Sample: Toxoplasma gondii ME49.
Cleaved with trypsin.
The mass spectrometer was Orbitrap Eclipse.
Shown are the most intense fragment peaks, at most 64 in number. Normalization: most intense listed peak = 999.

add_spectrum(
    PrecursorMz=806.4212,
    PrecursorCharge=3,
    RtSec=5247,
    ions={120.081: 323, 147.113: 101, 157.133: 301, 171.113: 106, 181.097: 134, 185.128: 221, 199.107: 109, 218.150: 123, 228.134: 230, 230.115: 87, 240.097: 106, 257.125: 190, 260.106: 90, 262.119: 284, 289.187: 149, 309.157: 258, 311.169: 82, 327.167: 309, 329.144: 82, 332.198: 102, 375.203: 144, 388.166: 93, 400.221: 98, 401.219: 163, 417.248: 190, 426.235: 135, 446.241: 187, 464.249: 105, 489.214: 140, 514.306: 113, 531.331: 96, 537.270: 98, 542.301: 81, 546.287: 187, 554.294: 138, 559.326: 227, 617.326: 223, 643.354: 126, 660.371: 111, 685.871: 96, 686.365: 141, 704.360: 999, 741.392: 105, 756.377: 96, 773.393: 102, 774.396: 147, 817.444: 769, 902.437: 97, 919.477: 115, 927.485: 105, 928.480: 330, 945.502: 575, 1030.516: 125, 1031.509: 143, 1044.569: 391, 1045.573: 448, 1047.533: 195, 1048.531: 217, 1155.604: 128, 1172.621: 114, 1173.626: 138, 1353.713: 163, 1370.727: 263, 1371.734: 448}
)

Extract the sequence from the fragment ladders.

The precursor at m/z 806.4212 with charge 3+ has a neutral mass of 2416.242 Da.

Take water plus a proton (19.018) as the start and read the y series from the C-terminus:
y1 147.113: +128.095 = K
y2 218.150: +71.037 = A
y3 289.187: +71.037 = A
y4 417.248: +128.061 = Q
y5 546.287: +129.039 = E
y6 617.326: +71.039 = A
y7 704.360: +87.034 = S
y8 817.444: +113.084 = L/I
y9 945.502: +128.058 = Q
y10 1044.569: +99.067 = V
y11 1172.621: +128.052 = Q
y13 1370.727: +198.106 = a gap (could be P + T, in either order)
Last y ion to whole peptide (MH+): 1046.52 = a gap (residues unknown)

b fragments, read from the N-terminus, starting with one proton (1.007):
b2 185.128: +184.121 = a gap (could be A + L/I, in either order)
b3 332.198: +147.070 = F
b4 446.241: +114.043 = N
b5 559.326: +113.085 = L/I
b6 660.371: +101.045 = T
b8 919.477: +259.106 = a gap (could be C(+57.02) + V, or M + Q, in either order)
b9 1047.533: +128.056 = Q

The steps fix (184.121 Da)FNLT(259.106 Da)Q(198.106 Da)QVQLSAEQAAK, where a mass stands for residues that they leave open. Read L as L or I.

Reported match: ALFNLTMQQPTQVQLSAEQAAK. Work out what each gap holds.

- AL: calculated 184.121, observed 184.121
- MQ: calculated 259.099, observed 259.106
- PT: calculated 198.100, observed 198.106
The peptide's calculated mass is 2416.242 Da.

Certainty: 0.99
Peak identities: {"704.360": "y7", "817.444": "y8", "945.502": "y9", "1045.573": "y10 iso1", "1044.569": "y10", "928.480": "y9-17", "120.081": "imm F", "327.167": "internal-QPT", "157.133": "a2", "262.119": "internal-FN", "1370.727": "y13", "309.157": "internal-QPT-18", "228.134": "internal-NL", "559.326": "b5", "617.326": "y6", "185.128": "b2", "1048.531": "b9 iso1", "1047.533": "b9", "257.125": "internal-QQ", "417.248": "y4", "546.287": "y5", "446.241": "b4", "1353.713": "y13-17", "289.187": "y3", "774.396": "b7-17", "375.203": "internal-LFN", "489.214": "internal-TMQQ", "554.294": "internal-PTQVQ", "1173.626": "y21^2", "426.235": "internal-PTQV", "181.097": "internal-PT-18", "1155.604": "y11-17", "643.354": "b6-17", "1030.516": "b9-17", "218.150": "y2", "919.477": "b8", "1172.621": "y11", "660.371": "b6", "199.107": "internal-PT", "171.113": "internal-PT-28", "927.485": "y9-18", "741.392": "y14-17^2", "464.249": "y9-18^2", "332.198": "b3", "773.393": "b7-18", "147.113": "y1", "400.221": "y4-17", "902.437": "b8-17", "685.871": "y13^2", "531.331": "a5", "388.166": "internal-MQQ", "260.106": "internal-MQ", "230.115": "internal-TQ", "329.144": "internal-AEQ", "542.301": "b5-17"}